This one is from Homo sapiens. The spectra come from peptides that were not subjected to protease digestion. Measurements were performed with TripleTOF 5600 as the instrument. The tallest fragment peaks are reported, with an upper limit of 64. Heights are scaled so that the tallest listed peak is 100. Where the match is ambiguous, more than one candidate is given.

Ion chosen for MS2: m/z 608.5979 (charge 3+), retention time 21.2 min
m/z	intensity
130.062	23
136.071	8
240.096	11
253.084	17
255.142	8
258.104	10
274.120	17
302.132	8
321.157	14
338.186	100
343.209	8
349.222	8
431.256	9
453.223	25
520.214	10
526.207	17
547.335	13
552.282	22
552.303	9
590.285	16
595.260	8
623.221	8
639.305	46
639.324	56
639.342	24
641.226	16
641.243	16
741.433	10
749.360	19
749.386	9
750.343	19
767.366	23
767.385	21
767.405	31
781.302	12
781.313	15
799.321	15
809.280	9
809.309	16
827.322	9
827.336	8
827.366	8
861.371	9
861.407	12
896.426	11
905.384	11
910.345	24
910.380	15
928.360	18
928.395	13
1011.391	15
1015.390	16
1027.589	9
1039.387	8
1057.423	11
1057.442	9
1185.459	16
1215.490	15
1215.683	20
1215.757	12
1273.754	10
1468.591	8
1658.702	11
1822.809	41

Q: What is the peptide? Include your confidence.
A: DWDHSWTEQSVDYR, 0.99

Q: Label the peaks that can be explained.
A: a2 = 274.120, int(SVD) = 302.132, y2-NH3 = 321.157, y2 = 338.186, y3 = 453.223, b8-H2O++ = 520.214, int(WDHS) = 526.207, y4 = 552.282, b5-H2O = 623.221, y5 = 639.305, b5 = 641.226, y6-H2O = 749.360, y6-NH3 = 750.343, y6 = 767.366, a6 = 799.321, b6-H2O = 809.309, b6 = 827.322, y7 = 896.426, b7-H2O = 910.345, b7 = 928.360, b8-H2O = 1039.387, b8 = 1057.423, b9 = 1185.459, b12-H2O = 1468.591

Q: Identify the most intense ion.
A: The signal at m/z 338.186 corresponds to y2, namely the last 2 residues (YR), charge 1+.

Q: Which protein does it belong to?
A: Cytokine receptor common subunit gamma (IL2RG, P31785), residues 192 to 205.